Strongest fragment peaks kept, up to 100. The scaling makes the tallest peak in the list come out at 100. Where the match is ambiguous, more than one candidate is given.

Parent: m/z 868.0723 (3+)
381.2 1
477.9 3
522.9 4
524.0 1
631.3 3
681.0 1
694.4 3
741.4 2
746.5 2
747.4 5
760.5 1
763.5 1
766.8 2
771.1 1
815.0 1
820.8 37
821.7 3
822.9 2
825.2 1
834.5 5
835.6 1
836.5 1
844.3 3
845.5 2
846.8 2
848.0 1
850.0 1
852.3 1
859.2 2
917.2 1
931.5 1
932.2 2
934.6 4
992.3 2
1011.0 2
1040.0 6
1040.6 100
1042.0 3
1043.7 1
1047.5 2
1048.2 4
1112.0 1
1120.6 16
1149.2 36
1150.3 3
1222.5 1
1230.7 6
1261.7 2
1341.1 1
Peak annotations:
1261.7: y11
631.3: y11²⁺
834.5: y14²⁺
934.6: y16²⁺
1040.6: y18²⁺
1120.6: y19²⁺
1149.2: y20²⁺
1230.7: y21²⁺
820.8: y21³⁺
Best hit: AAYGC[Carbamidomethyl]PDEAFC[Carbamidomethyl]VPAEVTARFNEK (fairly confident)
Mods: carbamidomethylation on C5 and carbamidomethylation on C11; Formula: C113H168N30O37S2; Precursor error: +12.4 ppm; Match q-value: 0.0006; Protein's organism: Trichococcus patagoniensis; Measured neutral mass: 2601.195 Da; Residues whose order the peaks leave open: P6-D7, E8-A9, F10-V12, P13-K23

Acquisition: This one is from Trichococcus patagoniensis. Conditions of this sample: strain: DSM 18806T; material: cells; treatment: growth at 0 °C; extract: French press lysate, in-gel tryptic digest; fraction: gel slice b. The digestion used trypsin. Instrument used: LTQ Orbitrap. Fragmentation used: CID. Fragment masses are of low resolution, good to about 0.5 m/z.